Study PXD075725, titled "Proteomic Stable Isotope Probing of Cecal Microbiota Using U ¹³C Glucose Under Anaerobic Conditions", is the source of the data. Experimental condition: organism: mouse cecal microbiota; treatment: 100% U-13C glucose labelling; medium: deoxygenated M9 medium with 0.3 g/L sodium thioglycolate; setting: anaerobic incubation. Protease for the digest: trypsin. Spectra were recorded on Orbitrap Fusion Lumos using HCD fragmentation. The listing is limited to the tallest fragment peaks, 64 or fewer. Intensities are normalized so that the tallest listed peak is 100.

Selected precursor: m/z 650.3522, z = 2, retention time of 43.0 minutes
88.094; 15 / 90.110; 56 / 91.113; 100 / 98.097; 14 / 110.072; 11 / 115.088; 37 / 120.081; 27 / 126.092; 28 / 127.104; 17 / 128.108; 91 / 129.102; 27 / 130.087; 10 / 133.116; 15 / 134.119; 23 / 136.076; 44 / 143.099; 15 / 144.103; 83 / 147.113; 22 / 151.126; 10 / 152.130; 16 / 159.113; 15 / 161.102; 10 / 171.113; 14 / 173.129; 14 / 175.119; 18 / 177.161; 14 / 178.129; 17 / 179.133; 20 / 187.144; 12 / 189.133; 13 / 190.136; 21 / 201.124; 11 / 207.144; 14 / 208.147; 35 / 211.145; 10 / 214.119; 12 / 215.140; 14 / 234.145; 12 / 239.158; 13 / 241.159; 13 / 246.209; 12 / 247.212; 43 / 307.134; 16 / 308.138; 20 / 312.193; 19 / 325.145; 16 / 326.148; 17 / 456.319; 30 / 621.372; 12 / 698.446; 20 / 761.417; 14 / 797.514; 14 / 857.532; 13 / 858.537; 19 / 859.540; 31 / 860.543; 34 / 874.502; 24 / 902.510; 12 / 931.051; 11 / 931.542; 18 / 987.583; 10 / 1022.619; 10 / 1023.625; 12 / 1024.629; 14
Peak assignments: {"147.113": "y1 +K", "456.319": "y4 +PLV", "698.446": "y6 +LE", "797.514": "y7 +V", "214.119": "b2 +VN", "129.102": "y1-18", "130.087": "y1-17"}
Sequence: VNC(cam)EVLEPLVK - 0.90
Mods: carbamidomethylation on C3
Calculated mass: 1298.6904 Da
Order taken from the database: V1-N2, C3-E4, L6-E7, P8-V10